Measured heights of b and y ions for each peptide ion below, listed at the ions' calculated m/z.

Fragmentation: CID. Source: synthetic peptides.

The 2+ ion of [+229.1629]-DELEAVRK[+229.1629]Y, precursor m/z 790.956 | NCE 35
(345.197) 12 b1
(433.276) 6 y5²⁺
(474.240) 12 b2
(497.798) 1 y6²⁺
(521.790) 2 b7²⁺
(539.339) 11 y2
(554.340) 16 y7²⁺
(587.324) 7 b3
(618.861) 100 y8²⁺
(695.440) 6 y3
(700.419) 24 b8²⁺
(716.366) 22 b4
(794.509) 2 y4
(865.546) 21 y5
(886.472) 6 b6
(994.588) 7 y6
(1042.573) 6 b7
(1107.672) 11 y7
(1236.715) 10 y8

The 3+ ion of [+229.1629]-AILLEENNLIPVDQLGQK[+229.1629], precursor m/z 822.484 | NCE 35
(376.276) 8 y1
(414.291) 2 b2
(504.334) 3 y2
(527.375) 3 b3
(557.327) 48 y8²⁺
(561.356) 24 y3
(613.869) 10 y9²⁺
(640.460) 5 b4
(674.440) 6 y4
(769.502) 6 b5
(802.498) 3 y5
(898.545) 3 b6
(917.525) 8 y6
(1012.588) 2 b7
(1113.646) 100 y8
(1126.631) 6 b8
(1226.731) 5 y9
(1239.715) 10 b9
(1352.799) 32 b10

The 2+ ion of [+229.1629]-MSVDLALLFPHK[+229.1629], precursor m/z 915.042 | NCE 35
(361.211) 5 b1
(376.276) 33 y1
(448.243) 7 b2
(513.335) 26 y2
(547.311) 6 b3
(584.376) 1 y8²⁺
(610.387) 100 y3
(662.338) 59 b4
(691.424) 2 y10²⁺
(727.407) 8 b11²⁺
(734.940) 1 y11²⁺
(757.456) 45 y4
(775.422) 21 b5
(846.459) 40 b6
(870.540) 29 y5
(959.543) 50 b7
(983.624) 20 y6
(1054.661) 14 y7
(1072.627) 69 b8
(1167.745) 30 y8
(1219.696) 50 b9
(1282.772) 9 y9
(1381.840) 3 y10
(1453.807) 6 b11
(1468.873) 6 y11

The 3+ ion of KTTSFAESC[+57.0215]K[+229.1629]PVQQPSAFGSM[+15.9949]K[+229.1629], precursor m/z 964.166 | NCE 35
(331.198) 2 b3
(376.276) 5 y1
(418.230) 2 b4
(523.311) 1 y2
(535.281) 3 y8²⁺
(565.298) 4 b5
(610.343) 1 y3
(636.335) 5 b6
(663.340) 1 y10²⁺
(667.365) 6 y4
(685.353) 29 b10²⁺
(733.879) 4 b11²⁺
(761.400) 3 y12²⁺
(765.378) 12 b7
(783.413) 24 b12²⁺
(814.433) 6 y5
(847.443) 46 b13²⁺
(852.410) 5 b8
(885.470) 4 y6
(911.472) 100 b14²⁺
(940.029) 2 y13²⁺
(972.502) 2 y7
(1003.514) 6 b16²⁺
(1012.440) 4 b9
(1020.045) 1 y14²⁺
(1039.033) 14 b17²⁺
(1063.561) 9 y15²⁺
(1069.555) 30 y8
(1112.567) 11 b18²⁺
(1128.082) 3 y16²⁺
(1141.078) 3 b19²⁺
(1163.600) 3 y17²⁺
(1184.594) 4 b20²⁺
(1197.614) 5 y9
(1258.112) 2 b21²⁺
(1280.651) 5 y19²⁺
(1325.672) 4 y10
(1331.174) 5 y20²⁺
(1369.698) 10 b10
(1521.793) 5 y12
(1565.819) 3 b12
(1693.878) 2 b13
(1821.937) 2 b14

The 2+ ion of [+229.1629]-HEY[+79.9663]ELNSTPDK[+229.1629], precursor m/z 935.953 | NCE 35
(367.229) 17 b1
(376.276) 100 y1
(388.721) 3 y5²⁺
(491.303) 4 y2
(496.272) 15 b2
(502.285) 2 y7²⁺
(588.355) 93 y3
(688.321) 2 y9²⁺
(689.403) 24 y4
(690.805) 5 b9²⁺
(739.301) 11 b3
(776.435) 27 y5
(868.344) 27 b4
(890.478) 27 y6
(981.428) 22 b5
(1003.562) 19 y7
(1095.471) 40 b6
(1132.605) 8 y8
(1182.503) 6 b7
(1283.551) 6 b8
(1375.634) 13 y9
(1380.603) 5 b9
(1495.630) 81 b10
(1504.677) 5 y10

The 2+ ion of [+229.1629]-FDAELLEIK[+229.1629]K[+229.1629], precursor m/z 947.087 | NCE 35
(376.276) 24 y1
(377.239) 15 b1
(492.266) 77 b2
(544.876) 7 y5²⁺
(563.303) 17 b3
(601.418) 19 y6²⁺
(665.939) 3 y7²⁺
(692.345) 70 b4
(701.458) 100 y8²⁺
(733.534) 83 y2
(758.971) 13 y9²⁺
(759.453) 49 b9²⁺
(805.429) 61 b5
(846.618) 75 y3
(918.513) 60 b6
(975.660) 64 y4
(1047.556) 76 b7
(1088.744) 63 y5
(1160.640) 34 b8
(1201.828) 62 y6
(1330.871) 24 y7
(1401.908) 81 y8
(1516.935) 24 y9
(1517.898) 41 b9

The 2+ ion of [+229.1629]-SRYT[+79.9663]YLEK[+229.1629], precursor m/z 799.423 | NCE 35
(376.276) 14 y1
(473.303) 3 b2
(505.318) 5 y2
(611.789) 3 b7²⁺
(618.402) 7 y3
(636.367) 5 b3
(641.326) 2 y7²⁺
(781.466) 100 y4
(962.480) 2 y5
(980.444) 2 b5
(1093.528) 3 b6
(1125.543) 4 y6
(1222.571) 5 b7

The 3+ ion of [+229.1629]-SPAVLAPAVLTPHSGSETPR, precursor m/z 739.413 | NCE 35
(272.172) 1 y2
(317.202) 4 b1
(323.661) 1 y6²⁺
(367.177) 2 y7²⁺
(373.219) 5 y3
(414.255) 4 b2
(435.707) 16 y8²⁺
(484.233) 19 y9²⁺
(485.292) 8 b3
(502.262) 2 y4
(534.757) 7 y10²⁺
(584.361) 26 b4
(589.294) 10 y5
(591.299) 8 y11²⁺
(640.833) 7 y12²⁺
(646.315) 16 y6
(676.352) 13 y13²⁺
(697.445) 46 b5
(724.878) 34 y14²⁺
(733.348) 5 y7
(742.445) 3 b13²⁺
(760.397) 6 y15²⁺
(768.482) 91 b6
(785.961) 9 b14²⁺
(814.472) 8 b15²⁺
(816.939) 13 y16²⁺
(857.988) 2 b16²⁺
(865.534) 4 b7
(866.473) 6 y17²⁺
(870.406) 52 y8
(922.509) 12 b17²⁺
(936.572) 28 b8
(950.518) 10 y19²⁺
(967.459) 100 y9
(973.033) 7 b18²⁺
(1021.560) 12 b19²⁺
(1035.640) 15 b9
(1068.507) 28 y10
(1148.724) 7 b10
(1181.591) 13 y11
(1249.772) 14 b11
(1280.659) 4 y12
(1351.696) 2 y13
(1448.749) 5 y14

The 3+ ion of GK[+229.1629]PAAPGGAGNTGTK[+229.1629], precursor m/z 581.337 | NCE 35
(292.192) 2 b4²⁺
(327.710) 25 b5²⁺
(375.221) 4 y5²⁺
(376.276) 30 y1
(403.732) 2 y6²⁺
(404.748) 5 b7²⁺
(415.287) 20 b2
(433.258) 11 b8²⁺
(439.251) 2 y7²⁺
(467.761) 8 y8²⁺
(468.777) 59 b9²⁺
(477.323) 14 y2
(496.272) 4 y9²⁺
(497.288) 32 b10²⁺
(512.339) 6 b3
(534.345) 50 y3
(544.799) 90 y10²⁺
(554.309) 75 b11²⁺
(583.377) 1 b4
(604.833) 41 b12²⁺
(615.836) 4 y12²⁺
(633.344) 25 b13²⁺
(635.393) 23 y4
(654.414) 100 b5
(664.362) 23 y13²⁺
(683.867) 14 b14²⁺
(749.435) 18 y5
(751.466) 3 b6
(806.457) 20 y6
(808.488) 7 b7
(842.991) 2 y14²⁺
(865.509) 4 b8
(877.494) 3 y7
(936.546) 6 b9
(991.537) 2 y9
(993.568) 3 b10
(1088.590) 8 y10